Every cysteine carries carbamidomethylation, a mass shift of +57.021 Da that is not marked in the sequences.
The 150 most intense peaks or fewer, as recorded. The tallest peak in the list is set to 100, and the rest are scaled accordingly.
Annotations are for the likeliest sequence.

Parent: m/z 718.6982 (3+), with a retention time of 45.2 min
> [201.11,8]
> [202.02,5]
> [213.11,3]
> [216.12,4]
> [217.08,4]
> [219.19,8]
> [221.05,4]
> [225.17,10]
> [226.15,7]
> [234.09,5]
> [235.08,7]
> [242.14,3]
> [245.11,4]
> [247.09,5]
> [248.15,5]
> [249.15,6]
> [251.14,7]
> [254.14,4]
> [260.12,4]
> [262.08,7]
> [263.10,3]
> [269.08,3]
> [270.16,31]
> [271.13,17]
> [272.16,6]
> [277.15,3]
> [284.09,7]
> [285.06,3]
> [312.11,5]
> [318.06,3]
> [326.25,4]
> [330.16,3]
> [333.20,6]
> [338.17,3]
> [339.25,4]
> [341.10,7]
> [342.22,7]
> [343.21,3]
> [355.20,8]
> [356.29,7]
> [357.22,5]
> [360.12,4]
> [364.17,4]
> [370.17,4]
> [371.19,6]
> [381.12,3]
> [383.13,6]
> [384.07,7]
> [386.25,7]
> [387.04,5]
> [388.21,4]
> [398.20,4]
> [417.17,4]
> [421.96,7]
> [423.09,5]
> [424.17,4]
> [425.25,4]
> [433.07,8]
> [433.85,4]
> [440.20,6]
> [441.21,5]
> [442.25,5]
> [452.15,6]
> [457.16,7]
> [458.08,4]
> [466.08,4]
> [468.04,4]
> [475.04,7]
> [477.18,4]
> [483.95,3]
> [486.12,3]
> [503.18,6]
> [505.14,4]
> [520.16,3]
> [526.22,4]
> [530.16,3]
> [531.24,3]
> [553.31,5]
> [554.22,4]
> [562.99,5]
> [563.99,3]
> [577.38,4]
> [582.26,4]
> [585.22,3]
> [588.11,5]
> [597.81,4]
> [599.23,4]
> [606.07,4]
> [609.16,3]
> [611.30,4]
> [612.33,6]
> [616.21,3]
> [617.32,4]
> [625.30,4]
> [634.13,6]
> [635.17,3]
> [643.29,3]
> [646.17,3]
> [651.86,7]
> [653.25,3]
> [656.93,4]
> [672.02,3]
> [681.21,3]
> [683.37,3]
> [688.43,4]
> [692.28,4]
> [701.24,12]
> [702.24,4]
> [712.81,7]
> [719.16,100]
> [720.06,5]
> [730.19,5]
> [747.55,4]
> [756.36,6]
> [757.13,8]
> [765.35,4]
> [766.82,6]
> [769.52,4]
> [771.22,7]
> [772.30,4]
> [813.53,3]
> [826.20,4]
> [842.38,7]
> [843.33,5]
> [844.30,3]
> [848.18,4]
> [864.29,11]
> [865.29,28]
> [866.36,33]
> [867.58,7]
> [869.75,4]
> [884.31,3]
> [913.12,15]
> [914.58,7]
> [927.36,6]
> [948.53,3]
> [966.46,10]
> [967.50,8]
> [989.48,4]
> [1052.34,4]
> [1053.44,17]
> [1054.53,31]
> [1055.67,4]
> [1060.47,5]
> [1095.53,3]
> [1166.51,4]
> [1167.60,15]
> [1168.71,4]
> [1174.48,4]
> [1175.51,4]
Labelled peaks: y2 (260.12) | y4 (503.18) | y7 (842.38) | y9 (1060.47) | y10 (1174.48) | y13++ (756.36) | y15++ (869.75) | y16++ (913.12) | b4 (330.16) | b5 (417.17) | b6 (530.16) | b7 (643.29) | b13++ (656.93)
Proposed peptide: GGSQSLIHSLNFAAHMDQLK
Confidence: very strong, 99%
Not ruled out: n/a
Elemental formula: C93H148N28O29S | Monoisotopic mass: 2153.0688 Da | Precursor error: +1.9 ppm | Bonds covered: 9 of 19 | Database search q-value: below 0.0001 | Measured neutral mass: 2153.073 Da | Residues whose order the peaks leave open: G1-Q4, H8-L10, F12-A13, A14-M16, D17-Q18, L19-K20

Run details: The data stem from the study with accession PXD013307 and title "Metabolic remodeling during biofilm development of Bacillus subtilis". This sample is of Bacillus subtilis subsp. subtilis NCIB 3610 = ATCC 6051 = DSM 10 origin. The digest was prepared with trypsin. The data were collected using HCD fragmentation. Fragment tolerance: 0.5 m/z.